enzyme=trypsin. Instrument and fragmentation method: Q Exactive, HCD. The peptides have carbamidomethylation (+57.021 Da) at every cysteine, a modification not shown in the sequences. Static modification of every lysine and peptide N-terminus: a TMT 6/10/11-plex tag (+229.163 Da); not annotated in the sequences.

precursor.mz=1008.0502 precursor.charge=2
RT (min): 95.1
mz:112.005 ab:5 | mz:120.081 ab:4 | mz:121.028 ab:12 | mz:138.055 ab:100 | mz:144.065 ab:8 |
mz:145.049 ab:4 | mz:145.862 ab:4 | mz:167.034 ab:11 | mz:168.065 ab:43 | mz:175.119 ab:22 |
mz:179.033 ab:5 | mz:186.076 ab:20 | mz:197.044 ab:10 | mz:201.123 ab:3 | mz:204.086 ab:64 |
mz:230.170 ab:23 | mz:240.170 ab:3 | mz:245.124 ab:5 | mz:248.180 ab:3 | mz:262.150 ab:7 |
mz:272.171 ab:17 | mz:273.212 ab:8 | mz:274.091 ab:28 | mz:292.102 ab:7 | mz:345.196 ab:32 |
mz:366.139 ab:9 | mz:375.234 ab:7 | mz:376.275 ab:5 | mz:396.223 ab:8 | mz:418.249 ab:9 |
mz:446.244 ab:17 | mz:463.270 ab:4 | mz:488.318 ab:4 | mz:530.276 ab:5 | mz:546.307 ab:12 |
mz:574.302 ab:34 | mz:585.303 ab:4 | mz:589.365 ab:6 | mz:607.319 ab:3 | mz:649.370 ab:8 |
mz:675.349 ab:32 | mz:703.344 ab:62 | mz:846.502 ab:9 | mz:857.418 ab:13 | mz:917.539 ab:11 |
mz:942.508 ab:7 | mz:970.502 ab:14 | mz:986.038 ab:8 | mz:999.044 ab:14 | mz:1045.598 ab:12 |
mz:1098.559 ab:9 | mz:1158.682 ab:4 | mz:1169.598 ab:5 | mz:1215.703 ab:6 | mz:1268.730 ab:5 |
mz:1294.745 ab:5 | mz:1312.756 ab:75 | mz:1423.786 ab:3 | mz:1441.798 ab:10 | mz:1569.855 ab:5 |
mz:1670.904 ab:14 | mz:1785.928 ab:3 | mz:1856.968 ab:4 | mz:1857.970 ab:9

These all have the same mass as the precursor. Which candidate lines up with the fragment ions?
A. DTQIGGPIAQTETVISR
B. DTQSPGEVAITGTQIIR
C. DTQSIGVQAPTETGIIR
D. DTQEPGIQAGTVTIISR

Chosen: D (DTQEPGIQAGTVTIISR). How many b and y ions does each candidate match? 9 for A, 7 for B, 7 for C and 22 for D.

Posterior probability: 0.99
Ions assigned: y1+ at 175.119 | int TV at 201.123 | whole tag at 230.170 | y2-NH3+ at 245.124 | y2+ at 262.150 | b1+ at 345.196 | y3+ at 375.234 | int PGIQ at 396.223 | a2+ at 418.249 | b2+ at 446.244 | y4+ at 488.318 | a3+ at 546.307 | b3+ at 574.302 | y5+ at 589.365 | a4+ at 675.349 | b4+ at 703.344 | y8+ at 846.502 | b6+ at 857.418 | y9+ at 917.539 | a7+ at 942.508 | b7+ at 970.502 | prec-H2O++ at 999.044 | y10+ at 1045.598 | b8+ at 1098.559 | y11+ at 1158.682 | b9+ at 1169.598 | y12+ at 1215.703 | y13-H2O+ at 1294.745 | y13+ at 1312.756 | y14-H2O+ at 1423.786 | y14+ at 1441.798 | y15+ at 1569.855 | y16+ at 1670.904